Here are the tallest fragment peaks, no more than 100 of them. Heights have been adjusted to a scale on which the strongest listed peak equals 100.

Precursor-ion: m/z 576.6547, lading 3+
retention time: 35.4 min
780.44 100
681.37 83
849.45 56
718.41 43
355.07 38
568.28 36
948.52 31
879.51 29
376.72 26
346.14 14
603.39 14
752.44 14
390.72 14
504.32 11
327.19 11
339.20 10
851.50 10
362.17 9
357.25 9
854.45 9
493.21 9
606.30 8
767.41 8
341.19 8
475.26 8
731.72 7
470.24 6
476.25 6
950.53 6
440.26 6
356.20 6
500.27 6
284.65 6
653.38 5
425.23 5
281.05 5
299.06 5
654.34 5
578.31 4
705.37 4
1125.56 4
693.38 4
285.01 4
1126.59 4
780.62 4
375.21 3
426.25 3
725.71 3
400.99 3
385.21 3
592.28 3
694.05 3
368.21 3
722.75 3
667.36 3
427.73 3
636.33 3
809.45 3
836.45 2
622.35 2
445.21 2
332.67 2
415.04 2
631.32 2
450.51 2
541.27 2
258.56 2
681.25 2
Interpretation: AQRPDLVVMDVFLPK, very strong, 99%
Modified residues: none | Precursor mass error: -1.0 ppm | Share of listed intensity explained: 66% | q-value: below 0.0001 | Species: Myxococcus xanthus
Annotated peaks: 284.65 b5^2; 332.67 b6-NH3^2; 341.19 b6^2; 346.14 int VMD; 356.20 b3; 357.25 y3; 362.17 int DVF; 390.72 b7^2; 425.23 y7^2; 440.26 b8^2; 445.21 int VVMD; 493.21 int MDVF; 504.32 y4; 568.28 b5; 603.39 y5; 681.37 b6; 718.41 y6; 752.44 a7; 780.44 b7; 849.45 y7; 879.51 b8; 948.52 y8; 1125.56 b10

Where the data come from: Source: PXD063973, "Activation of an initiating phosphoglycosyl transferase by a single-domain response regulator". Organism of origin: Myxococcus xanthus DK 1622. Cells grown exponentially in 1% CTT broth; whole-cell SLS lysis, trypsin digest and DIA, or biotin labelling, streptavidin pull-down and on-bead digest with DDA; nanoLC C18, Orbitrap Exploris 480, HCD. Sample conditions: strain: DK1622 background; material: cells. Protein cleavage by trypsin. How were the spectra acquired? On Orbitrap Exploris 480, using HCD.